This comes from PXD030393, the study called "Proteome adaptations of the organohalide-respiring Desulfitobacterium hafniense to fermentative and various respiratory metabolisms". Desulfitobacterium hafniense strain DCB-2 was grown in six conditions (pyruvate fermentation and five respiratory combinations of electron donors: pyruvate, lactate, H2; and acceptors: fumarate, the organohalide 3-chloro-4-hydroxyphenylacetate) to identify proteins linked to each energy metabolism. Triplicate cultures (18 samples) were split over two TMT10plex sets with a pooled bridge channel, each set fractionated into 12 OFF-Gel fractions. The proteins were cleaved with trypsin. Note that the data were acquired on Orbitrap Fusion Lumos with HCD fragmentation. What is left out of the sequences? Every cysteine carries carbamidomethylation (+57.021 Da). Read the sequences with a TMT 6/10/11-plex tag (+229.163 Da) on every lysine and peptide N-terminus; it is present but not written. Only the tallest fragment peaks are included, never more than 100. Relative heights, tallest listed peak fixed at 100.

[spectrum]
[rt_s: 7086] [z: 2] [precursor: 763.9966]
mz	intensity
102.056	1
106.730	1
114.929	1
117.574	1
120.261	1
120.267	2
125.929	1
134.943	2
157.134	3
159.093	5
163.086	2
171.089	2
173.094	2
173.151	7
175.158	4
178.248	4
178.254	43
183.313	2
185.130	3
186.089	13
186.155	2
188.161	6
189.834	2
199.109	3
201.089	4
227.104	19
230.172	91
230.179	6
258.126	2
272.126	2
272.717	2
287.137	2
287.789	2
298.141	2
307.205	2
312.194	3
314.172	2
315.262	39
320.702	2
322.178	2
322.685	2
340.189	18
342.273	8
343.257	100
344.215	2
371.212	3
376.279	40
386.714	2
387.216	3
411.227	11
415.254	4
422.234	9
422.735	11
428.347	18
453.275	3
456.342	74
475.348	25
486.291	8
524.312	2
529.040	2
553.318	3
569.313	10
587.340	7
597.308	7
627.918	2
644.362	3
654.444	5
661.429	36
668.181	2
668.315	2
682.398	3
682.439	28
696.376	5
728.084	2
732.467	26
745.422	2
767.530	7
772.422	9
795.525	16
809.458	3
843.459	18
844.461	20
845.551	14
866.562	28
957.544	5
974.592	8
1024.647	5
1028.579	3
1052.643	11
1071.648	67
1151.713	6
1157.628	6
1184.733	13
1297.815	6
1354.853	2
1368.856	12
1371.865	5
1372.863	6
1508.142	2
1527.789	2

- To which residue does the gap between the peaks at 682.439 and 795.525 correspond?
  Measured gap 113.086 versus residue mass 113.084: a match to leucine or isoleucine (L/I).

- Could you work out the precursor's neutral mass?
  1525.979 Da, the result of (m/z minus 1.00728) times 2.

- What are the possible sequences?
  LLPEIAWVK
ID confidence: very high, 99%
Not ruled out: nothing close

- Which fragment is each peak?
  376.279 [y1 +K]; 475.348 [y2 +V]; 661.429 [y3 +W]; 732.467 [y4 +A]; 845.551 [y5 +I]; 974.592 [y6 +E]; 1071.648 [y7 +P]; 1184.733 [y8 +L]; 343.257 [b1 +L]; 456.342 [b2 +L]; 682.439 [b4 +PE]; 795.525 [b5 +I]; 866.562 [b6 +A]; 1052.643 [b7 +W]; 1151.713 [b8 +V]; 315.262 [a1]; 428.347 [a2]; 654.444 [a4]; 767.530 [a5]; 1024.647 [a7]; 157.134 [internal-IA-CO]; 185.130 [internal-IA]; 199.109 [internal-PE-CO]; 227.104 [internal-PE]; 258.126 [internal-AW]; 314.172 [internal-EIA]; 322.178 [internal-LPE-H2O]; 340.189 [internal-LPE]; 371.212 [internal-IAW]; 411.227 [internal-PEIA]; 453.275 [internal-LPEI]; 597.308 [internal-PEIAW]; 696.376 [internal-PEIAWV]; 102.056 [immonium E]; 159.093 [immonium W]; 230.172 [whole tag]